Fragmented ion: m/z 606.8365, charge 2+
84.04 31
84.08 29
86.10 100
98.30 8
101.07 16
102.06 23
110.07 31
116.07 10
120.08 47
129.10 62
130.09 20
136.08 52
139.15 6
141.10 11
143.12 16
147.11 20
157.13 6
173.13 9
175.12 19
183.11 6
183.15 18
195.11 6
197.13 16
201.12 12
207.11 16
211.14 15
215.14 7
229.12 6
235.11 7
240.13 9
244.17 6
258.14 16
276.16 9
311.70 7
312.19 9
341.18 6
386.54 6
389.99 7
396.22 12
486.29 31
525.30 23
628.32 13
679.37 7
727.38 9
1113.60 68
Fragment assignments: 147.11 y1 +K, 276.16 y2 +E, 486.29 y4 +PI, 1113.60 y10, 197.13 b2 +VP, 628.32 b6, 727.38 b7 +V, 129.10 y1-H2O, 130.09 y1-NH3, 258.14 y2-H2O, 84.04 imm. E-H2O, 84.08 imm. K-NH3, 86.10 imm. L/I, 102.06 imm. E
ID: VPGM[+15.9949]NLVPIEK
Confidence: secure
Modified residues: oxidation on M4; Calculated mass: 1211.6584 Da; Bond coverage: 6 of 10; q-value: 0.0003; Protein: Arogenate dehydratase/prephenate dehydratase 6, chloroplastic (ADT6, Q9SGD6); Species: Arabidopsis thaliana; Precursor neutral mass: 1211.658 Da; Order taken from the database: G3-L6, P8-I9

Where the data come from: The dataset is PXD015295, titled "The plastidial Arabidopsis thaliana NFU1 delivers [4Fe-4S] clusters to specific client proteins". This sample is of Arabidopsis thaliana origin. Sample details: material: seedlings; time: 14 days; extract: anti-GFP co-immunoprecipitate. Cleavage enzyme: trypsin. Instrument of acquisition: Q Exactive. The software merged each recognised isotope cluster into one peak at charge 1.